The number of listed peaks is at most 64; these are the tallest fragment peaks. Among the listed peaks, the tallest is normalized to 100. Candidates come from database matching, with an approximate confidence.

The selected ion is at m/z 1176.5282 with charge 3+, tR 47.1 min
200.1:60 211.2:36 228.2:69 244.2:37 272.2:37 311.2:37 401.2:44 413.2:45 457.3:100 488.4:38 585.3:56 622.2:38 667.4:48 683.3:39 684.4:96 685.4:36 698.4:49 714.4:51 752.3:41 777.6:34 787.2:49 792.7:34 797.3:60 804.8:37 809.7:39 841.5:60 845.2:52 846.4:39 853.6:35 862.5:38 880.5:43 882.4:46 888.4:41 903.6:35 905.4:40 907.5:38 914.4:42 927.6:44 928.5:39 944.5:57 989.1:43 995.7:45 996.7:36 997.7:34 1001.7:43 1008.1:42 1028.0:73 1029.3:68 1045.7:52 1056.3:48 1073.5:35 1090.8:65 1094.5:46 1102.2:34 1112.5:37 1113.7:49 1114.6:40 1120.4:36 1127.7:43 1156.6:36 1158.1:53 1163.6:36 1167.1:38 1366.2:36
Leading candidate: no confident match

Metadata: Recorded for this sample: run type: standard; material: synthetic tryptic peptide pool. Precursors were fragmented using HCD; instrument: Orbitrap Fusion ETD. Fragments were measured at unit resolution, so match them within 0.5 m/z. The sample consists of synthetic peptides.